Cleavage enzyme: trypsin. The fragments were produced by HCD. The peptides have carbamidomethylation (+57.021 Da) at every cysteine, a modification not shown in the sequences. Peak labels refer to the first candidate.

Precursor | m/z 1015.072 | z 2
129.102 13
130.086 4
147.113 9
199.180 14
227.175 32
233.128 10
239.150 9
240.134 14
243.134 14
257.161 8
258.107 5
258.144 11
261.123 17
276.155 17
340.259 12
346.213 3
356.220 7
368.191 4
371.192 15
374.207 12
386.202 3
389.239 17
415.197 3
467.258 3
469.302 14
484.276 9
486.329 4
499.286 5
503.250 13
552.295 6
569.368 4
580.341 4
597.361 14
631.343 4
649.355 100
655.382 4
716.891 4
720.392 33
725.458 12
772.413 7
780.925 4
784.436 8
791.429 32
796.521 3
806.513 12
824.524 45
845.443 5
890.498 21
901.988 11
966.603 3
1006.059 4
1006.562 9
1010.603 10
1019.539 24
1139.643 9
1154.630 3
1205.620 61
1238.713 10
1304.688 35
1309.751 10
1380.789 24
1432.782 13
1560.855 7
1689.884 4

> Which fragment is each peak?
147.113 [y1] | 276.155 [y2] | 389.239 [y3] | 649.355 [y5] | 720.392 [y6] | 791.429 [y7] | 890.498 [y8] | 1019.539 [y9] | 1205.620 [y10] | 1304.688 [y11] | 1432.782 [y12] | 716.891 [y12^2] | 1560.855 [y13] | 780.925 [y13^2] | 1689.884 [y14] | 845.443 [y14^2] | 901.988 [y15^2] | 227.175 [b2] | 340.259 [b3] | 469.302 [b4] | 597.361 [b5] | 725.458 [b6] | 824.524 [b7] | 1010.603 [b8] | 1139.643 [b9] | 1238.713 [b10] | 1309.751 [b11] | 655.382 [b11^2] | 1380.789 [b12] | 129.102 [y1-H2O] | 130.086 [y1-NH3] | 258.144 [y2-H2O] | 631.343 [y5-H2O] | 772.413 [y13-NH3^2] | 806.513 [b7-H2O] | 199.180 [a2] | 569.368 [a5] | 1006.059 [p-H2O^2] | 1006.562 [p-NH3^2] | 233.128 [PY-CO internal] | 240.134 [AAP internal] | 243.134 [LE internal] | 257.161 [QK internal] | 258.107 [EQ internal] | 261.123 [PY internal] | 356.220 [LLE internal] | 368.191 [EQK-H2O internal] | 371.192 [LEQ internal] | 374.207 [PYI internal] | 386.202 [EQK internal] | 415.197 [VWE internal] | 484.276 [LLEQ internal] | 499.286 [LEQK internal] | 503.250 [PYIE internal]

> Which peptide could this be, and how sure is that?
#1 LLLEQKVWEVAAPYIEK, probability 0.99

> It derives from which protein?
Histidine ammonia-lyase (HAL, P42357), residues 606 to 622.

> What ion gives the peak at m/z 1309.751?
The peak at m/z 1309.751 is b11: the first 11 residues (LLLEQKVWEVA), charge 1+.

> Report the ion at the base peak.
m/z 649.355 = y5; the last 5 residues (PYIEK), charge 1+.

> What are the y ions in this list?
y1, y2, y3, y5, y6, y7, y8, y9, y10, y11, y12, y13, y14 and y15.